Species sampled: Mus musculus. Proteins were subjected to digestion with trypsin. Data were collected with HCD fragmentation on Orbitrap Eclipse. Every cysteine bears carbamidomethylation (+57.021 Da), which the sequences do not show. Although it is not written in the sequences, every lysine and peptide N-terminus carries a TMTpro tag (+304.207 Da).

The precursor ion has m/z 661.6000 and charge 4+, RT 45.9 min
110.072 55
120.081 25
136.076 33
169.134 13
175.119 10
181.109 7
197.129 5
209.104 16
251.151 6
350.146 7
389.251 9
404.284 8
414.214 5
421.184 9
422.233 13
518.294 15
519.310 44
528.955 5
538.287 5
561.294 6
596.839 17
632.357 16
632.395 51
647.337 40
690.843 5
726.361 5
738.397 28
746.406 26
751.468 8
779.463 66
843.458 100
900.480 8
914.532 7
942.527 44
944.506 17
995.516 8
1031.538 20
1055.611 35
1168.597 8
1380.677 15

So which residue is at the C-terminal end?
Arginine, i.e. R.

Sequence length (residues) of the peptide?
The peptide is 20 residues long.

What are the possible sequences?
VDLFYLHAPDHSTPVEETLR
Confidence: high
Competing matches: nothing close

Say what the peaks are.
175.119 = y1 | 389.251 = y3 | 518.294 = y4 | 647.337 = y5 | 746.406 = y6 | 843.458 = y7 | 422.233 = y7²⁺ | 944.506 = y8 | 1031.538 = y9 | 1168.597 = y10 | 1380.677 = y12 | 690.843 = y12²⁺ | 726.361 = y13²⁺ | 404.284 = b1 | 519.310 = b2 | 632.395 = b3 | 779.463 = b4 | 942.527 = b5 | 1055.611 = b6 | 596.839 = b7²⁺ | 632.357 = b8²⁺ | 738.397 = b10²⁺ | 538.287 = b11³⁺ | 751.468 = a4 | 914.532 = a5 | 169.134 = PV-CO internal | 181.109 = HA-CO internal | 197.129 = PV internal | 209.104 = HA internal | 251.151 = LH internal | 350.146 = PDH internal | 414.214 = YLH internal | 421.184 = HAPD internal | 110.072 = immonium H | 120.081 = immonium F | 136.076 = immonium Y

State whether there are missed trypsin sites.
No missed cleavages.

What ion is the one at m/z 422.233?
m/z 422.233 is labelled y7²⁺, which refers to the last 7 residues (PVEETLR), charge 2+.

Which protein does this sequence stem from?
Aflatoxin B1 aldehyde reductase member 2 (Akr7a2, Q8CG76), residues 143 to 162.

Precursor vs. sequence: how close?
The computed m/z is 661.5989; the error is therefore +1.7 ppm.